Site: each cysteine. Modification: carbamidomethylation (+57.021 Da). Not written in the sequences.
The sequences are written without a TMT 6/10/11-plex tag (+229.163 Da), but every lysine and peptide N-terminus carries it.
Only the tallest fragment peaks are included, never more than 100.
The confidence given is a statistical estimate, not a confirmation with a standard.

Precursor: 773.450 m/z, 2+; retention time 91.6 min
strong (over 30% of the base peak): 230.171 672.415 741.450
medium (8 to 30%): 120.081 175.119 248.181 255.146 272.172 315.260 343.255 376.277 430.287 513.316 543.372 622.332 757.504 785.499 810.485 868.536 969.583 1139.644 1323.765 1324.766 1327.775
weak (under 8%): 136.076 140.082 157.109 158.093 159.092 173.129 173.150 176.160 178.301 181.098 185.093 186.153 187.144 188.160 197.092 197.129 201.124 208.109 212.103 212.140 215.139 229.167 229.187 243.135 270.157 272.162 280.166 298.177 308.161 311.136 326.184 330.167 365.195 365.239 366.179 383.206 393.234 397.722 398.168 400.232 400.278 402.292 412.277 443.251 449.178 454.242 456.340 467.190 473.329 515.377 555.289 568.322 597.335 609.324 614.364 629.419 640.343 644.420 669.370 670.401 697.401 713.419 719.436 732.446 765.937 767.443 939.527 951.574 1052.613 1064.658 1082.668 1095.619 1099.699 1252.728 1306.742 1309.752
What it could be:
1. ISLEIM[Oxidation]TLQPR	almost certain, 99%
Intensity explained: 63%; Bond coverage: 10 of 10; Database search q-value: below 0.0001; Measured neutral mass: 1544.885 Da; Residues the ladder does not order: none
Peak labels: 157.109 y1-H2O+, 158.093 y1-NH3+, 175.119 y1+, 230.171 whole tag, 255.146 y2-NH3+, 272.172 y2+, 315.260 a1+, 330.167 internal-SLE, 343.255 b1+, 383.206 y3-NH3+, 400.232 y3+, 402.292 a2+, 412.277 b2-H2O+, 430.287 b2+, 443.251 internal-SLEI, 513.316 y4+, 515.377 a3+, 543.372 b3+, 597.335 y5-NH3+, 614.364 y5+, 644.420 a4+, 672.415 b4+, 697.401 y6-CH4SO+, 741.450 precursor-CH4SO++, 757.504 a5+, 785.499 b5+, 810.485 y7-CH4SO+, 868.536 b6-CH4SO+, 939.527 y8-CH4SO+, 969.583 b7-CH4SO+, 1052.613 y9-CH4SO+, 1082.668 b8-CH4SO+, 1139.644 y10-CH4SO+

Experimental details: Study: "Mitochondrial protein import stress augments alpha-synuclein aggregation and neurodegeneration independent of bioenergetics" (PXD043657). Source organism: Mus musculus. The sample: material: spinal cord, Triton X-100 insoluble fraction; extract: 0.5% Triton X-100 insoluble fraction. The digest was prepared with trypsin. The mass spectrometer was Orbitrap Fusion Lumos.